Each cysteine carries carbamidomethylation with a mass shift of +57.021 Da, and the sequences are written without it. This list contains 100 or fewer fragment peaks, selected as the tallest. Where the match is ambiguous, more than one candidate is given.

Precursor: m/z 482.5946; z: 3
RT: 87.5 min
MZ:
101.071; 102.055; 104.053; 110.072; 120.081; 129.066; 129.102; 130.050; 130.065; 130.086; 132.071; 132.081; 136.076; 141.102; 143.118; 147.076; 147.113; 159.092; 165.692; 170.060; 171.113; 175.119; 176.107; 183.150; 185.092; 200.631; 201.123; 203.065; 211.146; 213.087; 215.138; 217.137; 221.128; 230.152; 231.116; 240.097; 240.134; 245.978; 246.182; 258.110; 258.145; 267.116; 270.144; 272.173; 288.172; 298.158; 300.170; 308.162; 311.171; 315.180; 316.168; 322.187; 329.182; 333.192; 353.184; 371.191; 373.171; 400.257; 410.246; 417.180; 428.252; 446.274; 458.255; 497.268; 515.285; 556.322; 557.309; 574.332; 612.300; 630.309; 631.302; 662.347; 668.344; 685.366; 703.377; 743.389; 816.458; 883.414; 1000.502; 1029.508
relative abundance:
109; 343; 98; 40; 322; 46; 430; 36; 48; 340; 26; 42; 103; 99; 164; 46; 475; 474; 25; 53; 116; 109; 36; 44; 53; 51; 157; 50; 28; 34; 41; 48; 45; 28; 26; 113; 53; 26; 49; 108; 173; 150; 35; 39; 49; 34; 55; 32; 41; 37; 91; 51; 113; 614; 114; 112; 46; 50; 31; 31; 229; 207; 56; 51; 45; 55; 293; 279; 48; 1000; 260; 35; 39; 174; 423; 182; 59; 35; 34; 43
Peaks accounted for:
| m/z | ion |
|---|---|
| 147.113 | y1+ |
| 333.192 | y2+ |
| 446.274 | y3+ |
| 574.332 | y4+ |
| 703.377 | y5+ |
| 816.458 | y6+ |
| 258.145 | b2+ |
| 329.182 | b3+ |
| 428.252 | b4+ |
| 515.285 | b5+ |
| 630.309 | b6+ |
| 743.389 | b7+ |
| 1000.502 | b9+ |
| 129.102 | y1-H2O+ |
| 130.086 | y1-NH3+ |
| 315.180 | y2-H2O+ |
| 316.168 | y2-NH3+ |
| 556.322 | y4-H2O+ |
| 557.309 | y4-NH3+ |
| 685.366 | y5-H2O+ |
| 240.134 | b2-H2O+ |
| 311.171 | b3-H2O+ |
| 410.246 | b4-H2O+ |
| 497.268 | b5-H2O+ |
| 612.300 | b6-H2O+ |
| 230.152 | a2+ |
| 400.257 | a4+ |
| 143.118 | AV-CO internal |
| 171.113 | AV internal |
| 203.065 | SD internal |
| 240.097 | EQ-H2O internal |
| 258.110 | EQ internal |
| 272.173 | LW-CO internal |
| 300.170 | LW internal |
| 353.184 | LEQ-H2O internal |
| 371.191 | LEQ internal |
| 373.171 | AVSD internal |
| 101.071 | imm. Q |
| 102.055 | imm. E |
| 159.092 | imm. W |
Candidate sequences: {"KEAVSDLEQLWK": "very high"}
Formula: C65H104N16O21; Calculated monoisotopic mass: 1444.7562 Da; Mass error: +4.0 ppm; Cleavages seen: 10 of 11; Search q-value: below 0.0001; Source protein: Signal recognition particle subunit SRP72 (Srp72, F8VQC1); Taxon: Mus musculus; Observed mass: 1444.762 Da; Residues the ladder does not order: K1-E2

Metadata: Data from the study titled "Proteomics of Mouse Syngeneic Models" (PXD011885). Sample species: Mus musculus. Protease used: trypsin. Spectra were acquired by HCD fragmentation; the instrument was Q Exactive.